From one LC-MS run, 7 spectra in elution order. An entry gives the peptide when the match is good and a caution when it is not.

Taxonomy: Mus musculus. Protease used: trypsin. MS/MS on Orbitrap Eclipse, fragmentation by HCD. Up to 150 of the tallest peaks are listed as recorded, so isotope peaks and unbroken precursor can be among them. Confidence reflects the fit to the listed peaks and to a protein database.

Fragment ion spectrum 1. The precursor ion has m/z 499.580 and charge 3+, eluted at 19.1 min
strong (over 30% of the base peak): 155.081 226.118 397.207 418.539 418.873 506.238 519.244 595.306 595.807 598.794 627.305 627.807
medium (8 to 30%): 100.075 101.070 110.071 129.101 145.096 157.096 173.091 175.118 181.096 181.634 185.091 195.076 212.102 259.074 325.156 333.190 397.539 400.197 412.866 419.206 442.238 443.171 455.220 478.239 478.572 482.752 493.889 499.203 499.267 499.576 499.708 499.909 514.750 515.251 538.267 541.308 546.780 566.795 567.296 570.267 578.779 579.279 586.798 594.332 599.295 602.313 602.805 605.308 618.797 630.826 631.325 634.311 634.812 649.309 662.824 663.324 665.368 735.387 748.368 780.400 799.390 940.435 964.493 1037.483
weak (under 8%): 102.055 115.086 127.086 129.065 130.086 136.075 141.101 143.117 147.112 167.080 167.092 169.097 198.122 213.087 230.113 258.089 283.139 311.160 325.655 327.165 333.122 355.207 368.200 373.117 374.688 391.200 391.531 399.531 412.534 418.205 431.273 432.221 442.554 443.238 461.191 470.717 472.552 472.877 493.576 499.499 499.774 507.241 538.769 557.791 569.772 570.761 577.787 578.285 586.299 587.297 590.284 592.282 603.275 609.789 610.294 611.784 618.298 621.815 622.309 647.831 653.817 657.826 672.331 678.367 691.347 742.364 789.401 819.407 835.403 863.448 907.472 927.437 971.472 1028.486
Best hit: ATAPQTQH(cam)VSPM(ox)R
Posterior probability: 75%
Not ruled out: anything else (25%)
Labelled peaks: 101.070 (Imm-Q) | 110.071 (Imm-H) | 145.096 (a2) | 155.081 (b2-H2O) | 173.091 (b2) | 175.118 (y1) | 226.118 (b3-H2O) | 327.165 (internal-PQT) | 355.207 (y3-CH4SO) | 368.200 (y6-CH4SO^2+) | 400.197 (y6^2+) | 418.539 (y10^3+) | 418.873 (y10^3+ 13C) | 419.206 (y10^3+ 13C2) | 442.238 (y4-CH4SO) | 443.238 (y4-CH4SO 13C) | 455.220 (y7-H2O^2+) | 478.239 (internal-H(cam)VSP) | 482.752 (y8-CH4SO^2+) | 493.576 (precursor-H2O^3+) | 499.576 (precursor^3+) | 499.909 (precursor^3+ 13C) | 506.238 (y4) | 507.241 (y4 13C) | 514.750 (y8^2+) | 515.251 (y8^2+ 13C) | 541.308 (y5-CH4SO) | 546.780 (y9-CH4SO^2+) | 569.772 (y9-H2O^2+) | 570.267 (y9-NH3^2+) | 578.779 (y9^2+) | 579.279 (y9^2+ 13C) | 595.306 (y10-CH4SO^2+) | 595.807 (y10-CH4SO^2+ 13C) | 605.308 (y5) | 618.298 (y10-H2O^2+) | 618.797 (y10-NH3^2+) | 627.305 (y10^2+) | 627.807 (y10^2+ 13C) | 630.826 (y11-CH4SO^2+) | 631.325 (y11-CH4SO^2+ 13C) | 649.309 (internal-PQTQH(cam)) | 653.817 (y11-H2O^2+) | 662.824 (y11^2+) | 663.324 (y11^2+ 13C) | 735.387 (y6-CH4SO) | 748.368 (internal-PQTQH(cam)V) | 799.390 (y6) | 863.448 (y7-CH4SO) | 927.437 (y7) | 964.493 (y8-CH4SO) | 1028.486 (y8)

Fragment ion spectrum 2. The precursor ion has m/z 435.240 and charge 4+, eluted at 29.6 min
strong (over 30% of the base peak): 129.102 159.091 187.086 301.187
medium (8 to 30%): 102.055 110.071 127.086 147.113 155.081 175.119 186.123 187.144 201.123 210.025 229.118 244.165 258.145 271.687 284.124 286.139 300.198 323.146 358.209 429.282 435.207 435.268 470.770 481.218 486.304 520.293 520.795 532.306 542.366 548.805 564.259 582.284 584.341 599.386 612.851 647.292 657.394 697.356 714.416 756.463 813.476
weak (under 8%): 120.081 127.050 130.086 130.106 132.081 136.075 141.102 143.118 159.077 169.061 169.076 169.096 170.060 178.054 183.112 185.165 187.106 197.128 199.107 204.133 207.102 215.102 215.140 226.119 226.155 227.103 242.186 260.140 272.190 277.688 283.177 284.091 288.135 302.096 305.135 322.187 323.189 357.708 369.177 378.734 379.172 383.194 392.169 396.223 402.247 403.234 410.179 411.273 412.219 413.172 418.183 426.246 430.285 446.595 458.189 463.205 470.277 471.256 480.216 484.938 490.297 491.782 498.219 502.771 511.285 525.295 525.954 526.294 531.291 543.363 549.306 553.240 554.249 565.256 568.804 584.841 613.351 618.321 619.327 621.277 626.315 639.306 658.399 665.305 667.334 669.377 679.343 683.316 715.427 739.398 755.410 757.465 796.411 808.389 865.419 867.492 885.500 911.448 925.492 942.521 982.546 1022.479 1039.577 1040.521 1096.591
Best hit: VEGD(cam)IKGPEVDIKGPK
Posterior probability: 30%
Not ruled out: (cam)-VEGDIKGPEVDIKGPK (15%); (cam)-VEGDLKGPEVDIKGPK (15%); VE(cam)GDIKGPEVDIKGPK (10%); anything else (30%)
Labelled peaks (top candidate): 102.055 (Imm-E) | 129.102 (y1-H2O) | 130.086 (y1-NH3) | 130.106 (y1-H2O 13C) | 147.113 (y1) | 201.123 (a2) | 226.155 (y2-H2O) | 229.118 (b2) | 244.165 (y2) | 258.145 (a3) | 271.687 (y5^2+) | 272.190 (y5^2+ 13C) | 283.177 (y3-H2O) | 284.124 (internal-GPE) | 286.139 (b3) | 301.187 (y3) | 378.734 (y7^2+) | 383.194 (internal-GPEV) | 411.273 (y4-H2O) | 412.219 (internal-KGPE) | 429.282 (y4) | 430.285 (y4 13C) | 458.189 (b4) | 471.256 (internal-GD(cam)IK) | 484.938 (y13^3+) | 491.782 (y9^2+) | 511.285 (y10-H2O^2+) | 520.293 (y10^2+) | 520.795 (y10^2+ 13C) | 542.366 (y5) | 584.341 (y11^2+) | 584.841 (y11^2+ 13C) | 657.394 (y6) | 658.399 (y6 13C) | 755.410 (y14^2+) | 756.463 (y7) | 757.465 (y7 13C) | 867.492 (y8-H2O) | 885.500 (y8) | 1039.577 (y10)

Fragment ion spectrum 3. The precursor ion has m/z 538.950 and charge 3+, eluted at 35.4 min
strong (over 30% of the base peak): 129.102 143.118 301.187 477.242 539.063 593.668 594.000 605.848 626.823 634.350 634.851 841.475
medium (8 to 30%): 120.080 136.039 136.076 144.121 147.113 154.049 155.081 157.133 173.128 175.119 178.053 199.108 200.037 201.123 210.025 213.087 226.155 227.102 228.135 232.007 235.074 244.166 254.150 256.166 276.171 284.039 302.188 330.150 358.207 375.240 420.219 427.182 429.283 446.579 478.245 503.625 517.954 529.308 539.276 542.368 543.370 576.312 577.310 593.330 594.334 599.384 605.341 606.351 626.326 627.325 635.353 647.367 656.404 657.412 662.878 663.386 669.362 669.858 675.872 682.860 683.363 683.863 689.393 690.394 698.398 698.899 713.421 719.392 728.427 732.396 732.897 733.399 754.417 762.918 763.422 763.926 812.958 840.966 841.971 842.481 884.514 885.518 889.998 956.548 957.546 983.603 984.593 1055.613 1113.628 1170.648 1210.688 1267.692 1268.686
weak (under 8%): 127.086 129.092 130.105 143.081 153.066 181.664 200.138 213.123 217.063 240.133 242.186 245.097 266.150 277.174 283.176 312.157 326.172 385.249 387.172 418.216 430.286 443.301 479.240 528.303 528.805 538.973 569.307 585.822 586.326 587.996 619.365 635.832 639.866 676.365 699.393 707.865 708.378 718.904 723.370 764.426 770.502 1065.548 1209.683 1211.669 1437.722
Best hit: ISM(ox)PDVDLE(cam)LKGPK
Posterior probability: 70%
Not ruled out: anything else (30%)
Labelled peaks: 129.102 (y1-H2O) | 130.105 (y1-H2O 13C) | 147.113 (y1) | 173.128 (a2) | 201.123 (b2) | 226.155 (y2-H2O) | 244.166 (y2) | 283.176 (y3-H2O) | 301.187 (y3) | 302.188 (y3 13C) | 330.150 (b3-H2O) | 429.283 (y4) | 430.286 (y4 13C) | 528.303 (y9^2+) | 528.805 (y9^2+ 13C) | 529.308 (y9^2+ 13C2) | 542.368 (y5) | 543.370 (y5 13C) | 585.822 (y10^2+) | 586.326 (y10^2+ 13C) | 634.350 (y11^2+) | 634.851 (y11^2+ 13C) | 635.353 (y11^2+ 13C2) | 675.872 (y12-CH4SO^2+) | 707.865 (y12^2+) | 728.427 (y6) | 956.548 (y8) | 957.546 (y8 13C) | 1055.613 (y9) | 1170.648 (y10) | 1267.692 (y11) | 1268.686 (y11 13C)

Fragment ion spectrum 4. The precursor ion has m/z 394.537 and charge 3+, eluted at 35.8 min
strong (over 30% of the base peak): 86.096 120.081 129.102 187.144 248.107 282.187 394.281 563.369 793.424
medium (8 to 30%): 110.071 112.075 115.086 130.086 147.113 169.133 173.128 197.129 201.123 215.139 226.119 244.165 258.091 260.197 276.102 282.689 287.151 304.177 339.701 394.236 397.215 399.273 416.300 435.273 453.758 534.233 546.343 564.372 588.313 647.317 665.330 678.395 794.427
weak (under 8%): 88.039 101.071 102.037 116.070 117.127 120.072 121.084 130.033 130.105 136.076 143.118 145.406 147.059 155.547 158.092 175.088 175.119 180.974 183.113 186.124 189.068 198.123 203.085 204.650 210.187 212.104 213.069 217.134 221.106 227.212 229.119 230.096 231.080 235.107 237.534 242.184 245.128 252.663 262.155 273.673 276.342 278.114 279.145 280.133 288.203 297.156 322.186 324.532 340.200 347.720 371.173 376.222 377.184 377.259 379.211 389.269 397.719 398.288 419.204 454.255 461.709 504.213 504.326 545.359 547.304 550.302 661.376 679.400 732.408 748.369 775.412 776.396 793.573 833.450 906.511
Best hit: (carb)-MTLDDFRIK
Posterior probability: 85%
Not ruled out: anything else (15%)
Elemental formula: C51H84N14O16S | Calculated mass: 1180.5910 Da | Order taken from the database: M1-T2
Labelled peaks: 86.096 (Imm-L/I) | 88.039 (Imm-D) | 120.081 (Imm-F) | 121.084 (Imm-F 13C) | 129.102 (y1-H2O) | 130.086 (y1-NH3) | 130.105 (y1-H2O 13C) | 147.059 (a1) | 147.113 (y1) | 187.144 (internal-TL-CO) | 197.129 (internal-TL-H2O) | 201.123 (internal-LD-CO) | 215.139 (internal-TL) | 229.119 (internal-LD) | 248.107 (a2) | 258.091 (b2-H2O) | 260.197 (y2) | 273.673 (y4-NH3^2+) | 276.102 (b2) | 282.187 (y4^2+) | 282.689 (y4^2+ 13C) | 304.177 (internal-FR) | 339.701 (y5^2+) | 340.200 (y5^2+ 13C) | 371.173 (b3-H2O) | 397.215 (y6^2+) | 397.719 (y6^2+ 13C) | 398.288 (y3-H2O) | 399.273 (y3-NH3) | 416.300 (y3) | 419.204 (internal-DFR) | 453.758 (y7^2+) | 461.709 (b7^2+) | 504.213 (b4) | 534.233 (internal-DDFR) | 545.359 (y4-H2O) | 546.343 (y4-NH3) | 563.369 (y4) | 564.372 (y4 13C) | 678.395 (y5) | 679.400 (y5 13C) | 775.412 (y6-H2O) | 776.396 (y6-NH3) | 793.424 (y6) | 794.427 (y6 13C) | 906.511 (y7)

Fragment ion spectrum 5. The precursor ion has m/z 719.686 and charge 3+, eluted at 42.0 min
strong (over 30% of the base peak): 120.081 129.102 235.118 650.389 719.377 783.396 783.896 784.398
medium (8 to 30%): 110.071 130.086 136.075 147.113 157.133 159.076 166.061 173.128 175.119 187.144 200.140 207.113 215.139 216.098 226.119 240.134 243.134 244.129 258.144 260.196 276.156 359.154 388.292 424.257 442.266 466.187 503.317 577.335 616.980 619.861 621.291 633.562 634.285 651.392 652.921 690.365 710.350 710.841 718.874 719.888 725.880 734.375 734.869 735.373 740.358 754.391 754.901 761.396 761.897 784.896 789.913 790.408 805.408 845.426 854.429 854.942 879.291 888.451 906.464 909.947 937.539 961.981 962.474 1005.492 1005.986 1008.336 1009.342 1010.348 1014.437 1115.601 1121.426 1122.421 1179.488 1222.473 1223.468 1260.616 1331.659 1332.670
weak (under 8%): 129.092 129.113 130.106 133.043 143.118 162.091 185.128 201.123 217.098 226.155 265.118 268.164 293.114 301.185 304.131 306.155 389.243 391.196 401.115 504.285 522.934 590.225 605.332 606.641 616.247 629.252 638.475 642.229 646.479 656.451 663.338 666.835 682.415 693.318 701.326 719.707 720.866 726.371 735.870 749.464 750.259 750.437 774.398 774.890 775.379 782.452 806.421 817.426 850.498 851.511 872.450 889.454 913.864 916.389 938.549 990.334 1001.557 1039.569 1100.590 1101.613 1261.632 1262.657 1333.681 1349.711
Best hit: FSSQEAASSFGDD(cam)RLLIEK
Posterior probability: 30%
Not ruled out: FSSQEAASSFGD(cam)DRLLIEK (25%); FSSQE(cam)AASSFGDDRLLIEK (15%); anything else (30%)
Labelled peaks (top candidate): 120.081 (Imm-F) | 129.102 (y1-H2O) | 129.113 (Imm-R) | 130.086 (y1-NH3) | 130.106 (y1-H2O 13C) | 147.113 (y1) | 207.113 (a2) | 217.098 (b2-H2O) | 258.144 (y2-H2O) | 276.156 (y2) | 304.131 (b3-H2O) | 359.154 (internal-EAAS) | 389.243 (y3) | 666.835 (y11-NH3^2+) | 710.350 (y12-NH3^2+) | 754.391 (y13^2+) | 789.913 (y14^2+) | 790.408 (y14^2+ 13C) | 845.426 (y15-H2O^2+) | 854.429 (y15^2+) | 909.947 (y16-NH3^2+) | 961.981 (y17^2+) | 962.474 (y17^2+ 13C) | 1005.492 (y18^2+) | 1005.986 (y18^2+ 13C) | 1115.601 (y9) | 1262.657 (y10) | 1332.670 (y11-NH3) | 1333.681 (y11-NH3 13C) | 1349.711 (y11)

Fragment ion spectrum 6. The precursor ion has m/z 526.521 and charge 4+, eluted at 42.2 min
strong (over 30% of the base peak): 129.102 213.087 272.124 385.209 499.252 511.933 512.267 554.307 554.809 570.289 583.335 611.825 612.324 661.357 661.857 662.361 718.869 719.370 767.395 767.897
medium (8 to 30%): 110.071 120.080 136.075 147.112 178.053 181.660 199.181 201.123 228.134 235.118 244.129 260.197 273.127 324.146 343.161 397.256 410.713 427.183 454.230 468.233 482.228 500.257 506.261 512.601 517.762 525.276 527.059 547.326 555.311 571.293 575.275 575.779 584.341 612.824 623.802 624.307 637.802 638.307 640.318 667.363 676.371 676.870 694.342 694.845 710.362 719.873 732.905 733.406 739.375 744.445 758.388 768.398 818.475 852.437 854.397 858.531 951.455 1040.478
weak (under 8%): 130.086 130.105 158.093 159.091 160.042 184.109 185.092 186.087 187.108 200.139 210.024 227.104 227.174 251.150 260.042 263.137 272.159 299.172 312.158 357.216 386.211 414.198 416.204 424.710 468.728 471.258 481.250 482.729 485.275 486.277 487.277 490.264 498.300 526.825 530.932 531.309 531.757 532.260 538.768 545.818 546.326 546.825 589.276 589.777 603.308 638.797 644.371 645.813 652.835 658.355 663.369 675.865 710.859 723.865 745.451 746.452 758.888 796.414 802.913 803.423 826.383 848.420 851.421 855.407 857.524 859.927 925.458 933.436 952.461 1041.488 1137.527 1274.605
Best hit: (cam)-VDINAPDVDVRGPDWHLK
Posterior probability: 50%
Not ruled out: VD(cam)INAPDVDVRGPDWHLK (25%); anything else (25%)
Labelled peaks (top candidate): 110.071 (Imm-H) | 129.102 (a1) | 130.086 (y1-NH3) | 130.105 (a1 13C) | 147.112 (y1) | 158.093 (internal-NA-CO) | 159.091 (Imm-W) | 185.092 (internal-PD-CO) | 186.087 (internal-NA) | 200.139 (internal-IN-CO) | 213.087 (internal-PD) | 228.134 (internal-IN) | 244.129 (a2) | 251.150 (internal-HL) | 260.197 (y2) | 272.124 (b2) | 273.127 (b2 13C) | 299.172 (internal-INA) | 312.158 (internal-PDV) | 324.146 (internal-WH) | 343.161 (internal-DIN) | 357.216 (a3) | 385.209 (b3) | 386.211 (b3 13C) | 397.256 (y3) | 414.198 (internal-DINA) | 427.183 (internal-PDVD) | 471.258 (a4) | 482.228 (b4-NH3) | 499.252 (b4) | 500.257 (b4 13C) | 511.933 (y13^3+) | 512.267 (y13^3+ 13C) | 512.601 (y13^3+ 13C2) | 554.307 (y9^2+) | 554.809 (y9^2+ 13C) | 555.311 (y9^2+ 13C2) | 570.289 (b5) | 571.293 (b5 13C) | 583.335 (y4) | 584.341 (y4 13C) | 603.308 (y10-NH3^2+) | 611.825 (y10^2+) | 612.324 (y10^2+ 13C) | 612.824 (y10^2+ 13C2) | 661.357 (y11^2+) | 661.857 (y11^2+ 13C) | 662.361 (y11^2+ 13C2) | 710.362 (y12-NH3^2+) | 710.859 (y12-NH3^2+ 13C) | 718.869 (y12^2+) | 719.370 (y12^2+ 13C) | 719.873 (y12^2+ 13C2) | 758.388 (y13-H2O^2+) | 758.888 (y13-H2O^2+ 13C) | 767.395 (y13^2+) | 767.897 (y13^2+ 13C) | 768.398 (y13^2+ 13C2) | 802.913 (y14^2+) | 851.421 (y15-NH3^2+) | 852.437 (y7) | 859.927 (y15^2+)

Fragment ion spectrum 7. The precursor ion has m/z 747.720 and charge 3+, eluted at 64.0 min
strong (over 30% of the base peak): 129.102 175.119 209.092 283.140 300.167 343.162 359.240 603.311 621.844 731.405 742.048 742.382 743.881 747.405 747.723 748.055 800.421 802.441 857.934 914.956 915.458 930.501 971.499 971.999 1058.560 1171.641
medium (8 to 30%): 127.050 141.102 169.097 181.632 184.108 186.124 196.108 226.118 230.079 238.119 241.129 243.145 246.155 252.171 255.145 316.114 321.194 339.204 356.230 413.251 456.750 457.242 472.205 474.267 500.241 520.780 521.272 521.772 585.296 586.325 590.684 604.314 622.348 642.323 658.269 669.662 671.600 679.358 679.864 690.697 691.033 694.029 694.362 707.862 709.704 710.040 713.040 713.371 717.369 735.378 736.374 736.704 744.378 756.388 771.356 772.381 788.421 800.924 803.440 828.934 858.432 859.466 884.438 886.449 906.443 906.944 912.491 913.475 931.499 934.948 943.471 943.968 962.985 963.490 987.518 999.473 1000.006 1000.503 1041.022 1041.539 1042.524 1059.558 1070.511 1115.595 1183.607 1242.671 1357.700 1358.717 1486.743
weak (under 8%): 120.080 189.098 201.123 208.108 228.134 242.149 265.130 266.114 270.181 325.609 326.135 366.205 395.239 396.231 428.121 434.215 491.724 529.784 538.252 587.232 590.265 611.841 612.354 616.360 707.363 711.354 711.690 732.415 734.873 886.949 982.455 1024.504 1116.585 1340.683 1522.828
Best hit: (cam)-NKLNDLEDALQQAKEDLAR
Posterior probability: 50%
Not ruled out: NK(cam)LNDLEDALQQAKEDLAR (15%); NKLND(cam)LEDALQQAKEDLAR (5%); anything else (30%)
Labelled peaks (top candidate): 175.119 (y1) | 228.134 (internal-LN) | 230.079 (internal-ND) | 242.149 (internal-LQ) | 246.155 (y2) | 255.145 (b4-H2O^2+) | 283.140 (b2-NH3) | 300.167 (b2) | 316.114 (internal-EDA) | 343.162 (internal-LND) | 356.230 (internal-KLN) | 359.240 (y3) | 366.205 (y6^2+) | 395.239 (b3-H2O) | 413.251 (b3) | 434.215 (b7-NH3^2+) | 456.750 (y8-H2O^2+) | 457.242 (y4-NH3) | 472.205 (internal-NDLE) | 474.267 (y4) | 491.724 (b8-NH3^2+) | 500.241 (b8^2+) | 520.780 (y9-H2O^2+) | 521.272 (y9-NH3^2+) | 521.772 (y9-NH3^2+ 13C) | 529.784 (y9^2+) | 585.296 (y5-H2O) | 586.325 (y10^2+) | 603.311 (y5) | 604.314 (y5 13C) | 621.844 (y11^2+) | 622.348 (y11^2+ 13C) | 642.323 (b5) | 679.358 (y12^2+) | 679.864 (y12^2+ 13C) | 690.697 (y18^3+) | 691.033 (y18^3+ 13C) | 711.354 (b12-H2O^2+) | 731.405 (y6) | 732.415 (y6 13C) | 734.873 (y13-H2O^2+) | 742.048 (precursor-NH3^3+) | 742.382 (precursor-NH3^3+ 13C) | 743.881 (y13^2+) | 744.378 (y13^2+ 13C) | 747.723 (precursor^3+) | 748.055 (precursor^3+ 13C) | 800.421 (y14^2+) | 800.924 (y14^2+ 13C) | 802.441 (y7) | 803.440 (y7 13C) | 857.934 (y15^2+) | 858.432 (y15^2+ 13C) | 906.443 (y16-NH3^2+) | 906.944 (y16-NH3^2+ 13C) | 912.491 (y8-H2O) | 913.475 (y8-NH3) | 914.956 (y16^2+) | 915.458 (y16^2+ 13C) | 930.501 (y8) | 931.499 (y8 13C) | 962.985 (y17-NH3^2+) | 963.490 (y17-NH3^2+ 13C) | 971.499 (y17^2+) | 971.999 (y17^2+ 13C) | 982.455 (b8-NH3) | 999.473 (b8) | 1041.539 (y9-NH3) | 1058.560 (y9) | 1059.558 (y9 13C) | 1070.511 (b9) | 1171.641 (y10) | 1242.671 (y11) | 1340.683 (y12-NH3) | 1357.700 (y12) | 1486.743 (y13)